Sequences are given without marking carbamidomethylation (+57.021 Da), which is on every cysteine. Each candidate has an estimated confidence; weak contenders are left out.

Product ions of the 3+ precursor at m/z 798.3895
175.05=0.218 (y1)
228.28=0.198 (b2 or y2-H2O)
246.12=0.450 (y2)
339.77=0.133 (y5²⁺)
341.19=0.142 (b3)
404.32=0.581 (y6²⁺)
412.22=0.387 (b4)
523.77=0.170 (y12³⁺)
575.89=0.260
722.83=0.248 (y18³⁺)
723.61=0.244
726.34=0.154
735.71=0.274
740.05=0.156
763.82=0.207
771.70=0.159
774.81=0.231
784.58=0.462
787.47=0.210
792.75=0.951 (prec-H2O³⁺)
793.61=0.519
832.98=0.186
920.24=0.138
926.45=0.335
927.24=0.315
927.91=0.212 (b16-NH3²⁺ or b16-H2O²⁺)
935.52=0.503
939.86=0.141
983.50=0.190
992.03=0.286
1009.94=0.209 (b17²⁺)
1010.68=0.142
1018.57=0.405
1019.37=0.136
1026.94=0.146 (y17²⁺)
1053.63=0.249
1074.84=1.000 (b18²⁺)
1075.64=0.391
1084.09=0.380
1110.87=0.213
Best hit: (+43.01)-ALLAIANDESREMEERFEAR
Assignment confidence: 35%
Alternative assignments: nothing close

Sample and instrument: In terms of species, the sample is from Methylorubrum extorquens PA1. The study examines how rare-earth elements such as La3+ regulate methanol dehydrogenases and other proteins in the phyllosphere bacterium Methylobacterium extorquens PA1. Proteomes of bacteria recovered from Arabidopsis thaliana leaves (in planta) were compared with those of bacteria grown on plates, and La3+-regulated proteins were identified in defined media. Conditions of this sample: strain: PA1; material: bacterial cells. Proteins were subjected to digestion with trypsin. The instrument was Orbitrap Fusion, and the fragmentation method was HCD. Fragments were measured at unit resolution, so match them within 0.5 m/z.